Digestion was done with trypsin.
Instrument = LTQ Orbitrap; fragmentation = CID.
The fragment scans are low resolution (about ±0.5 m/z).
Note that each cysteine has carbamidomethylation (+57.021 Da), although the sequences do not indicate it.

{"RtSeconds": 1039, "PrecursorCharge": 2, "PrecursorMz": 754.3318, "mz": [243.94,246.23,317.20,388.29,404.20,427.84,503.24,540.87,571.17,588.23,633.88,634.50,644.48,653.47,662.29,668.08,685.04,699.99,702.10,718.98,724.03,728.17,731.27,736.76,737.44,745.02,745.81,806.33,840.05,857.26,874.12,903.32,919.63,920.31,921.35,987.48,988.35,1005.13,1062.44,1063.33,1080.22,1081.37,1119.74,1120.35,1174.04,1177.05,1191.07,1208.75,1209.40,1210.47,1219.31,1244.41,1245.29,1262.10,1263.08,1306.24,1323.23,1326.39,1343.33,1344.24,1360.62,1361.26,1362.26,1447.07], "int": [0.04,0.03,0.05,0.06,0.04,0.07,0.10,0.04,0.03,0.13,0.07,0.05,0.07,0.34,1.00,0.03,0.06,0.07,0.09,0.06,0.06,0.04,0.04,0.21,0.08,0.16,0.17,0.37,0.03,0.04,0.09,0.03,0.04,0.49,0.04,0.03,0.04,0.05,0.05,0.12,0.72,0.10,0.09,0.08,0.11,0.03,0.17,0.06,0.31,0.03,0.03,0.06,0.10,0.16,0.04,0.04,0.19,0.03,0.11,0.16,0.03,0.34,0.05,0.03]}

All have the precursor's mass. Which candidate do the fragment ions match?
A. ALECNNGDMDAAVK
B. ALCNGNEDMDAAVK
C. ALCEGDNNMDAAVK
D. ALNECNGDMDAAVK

D = ALNECNGDMDAAVK. Series b and y, matched ions: 18 for A, 14 for B, 14 for C and 22 for D.

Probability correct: 99%
Peak annotations: {"246.23": "y2", "317.20": "y3", "388.29": "y4", "427.84": "b4", "503.24": "y5", "571.17": "b5-NH3", "588.23": "b5", "662.29": "y12++", "685.04": "b6-NH3", "702.10": "b6", "745.02": "parent-H2O++", "806.33": "y8", "857.26": "b8-NH3", "874.12": "b8", "903.32": "y9-NH3", "920.31": "y9", "921.35": "y9 M+1", "988.35": "b9-NH3", "1005.13": "b9", "1063.33": "y10-NH3", "1080.22": "y10", "1081.37": "y10 M+1", "1120.35": "b10", "1174.04": "b11-NH3", "1191.07": "b11", "1209.40": "y11", "1210.47": "y11 M+1", "1244.41": "b12-H2O", "1245.29": "b12-NH3", "1262.10": "b12", "1263.08": "b12 M+1", "1306.24": "y12-NH3", "1323.23": "y12", "1343.33": "b13-H2O", "1344.24": "b13-NH3", "1361.26": "b13", "1362.26": "b13 M+1"}